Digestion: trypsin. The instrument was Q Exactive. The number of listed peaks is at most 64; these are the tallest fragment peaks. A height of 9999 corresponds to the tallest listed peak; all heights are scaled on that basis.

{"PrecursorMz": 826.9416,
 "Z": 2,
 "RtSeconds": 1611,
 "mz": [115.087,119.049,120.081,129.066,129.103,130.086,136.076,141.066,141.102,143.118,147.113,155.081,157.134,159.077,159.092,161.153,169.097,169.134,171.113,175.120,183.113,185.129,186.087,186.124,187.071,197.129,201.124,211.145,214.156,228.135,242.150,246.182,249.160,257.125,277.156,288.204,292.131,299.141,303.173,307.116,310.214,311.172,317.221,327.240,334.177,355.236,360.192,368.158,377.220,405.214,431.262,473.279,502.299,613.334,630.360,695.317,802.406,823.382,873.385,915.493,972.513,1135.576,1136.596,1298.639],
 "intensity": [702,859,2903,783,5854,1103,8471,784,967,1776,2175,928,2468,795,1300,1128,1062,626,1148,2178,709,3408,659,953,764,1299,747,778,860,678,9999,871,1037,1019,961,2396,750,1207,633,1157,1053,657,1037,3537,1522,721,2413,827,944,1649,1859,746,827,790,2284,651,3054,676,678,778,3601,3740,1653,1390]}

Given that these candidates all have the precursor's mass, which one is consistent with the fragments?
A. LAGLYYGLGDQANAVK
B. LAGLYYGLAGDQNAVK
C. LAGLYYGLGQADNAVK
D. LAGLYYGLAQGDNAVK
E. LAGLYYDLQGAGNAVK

The answer is LAGLYYGLGDQANAVK, option A. Matched ions (b and y): 14 for A, 12 for B, 12 for C, 12 for D and 10 for E.

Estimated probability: 0.99
Annotated peaks: 129.066 -> int(AG); 129.103 -> y1-H2O; 130.086 -> y1-NH3; 136.076 -> imm Y; 143.118 -> int(GL-CO); 147.113 -> y1; 157.134 -> a2; 171.113 -> int(GL); 185.129 -> b2; 186.087 -> int(AN); 214.156 -> a3; 228.135 -> int(GLG); 242.150 -> b3; 246.182 -> y2; 249.160 -> int(LY-CO); 257.125 -> int(ANA); 277.156 -> int(LY); 317.221 -> y3; 327.240 -> a4; 334.177 -> int(GLY); 355.236 -> b4; 405.214 -> int(AGLY); 431.262 -> y4; 502.299 -> y5; 613.334 -> y6-NH3; 630.360 -> y6; 802.406 -> y8; 915.493 -> y9; 972.513 -> y10; 1135.576 -> y11; 1298.639 -> y12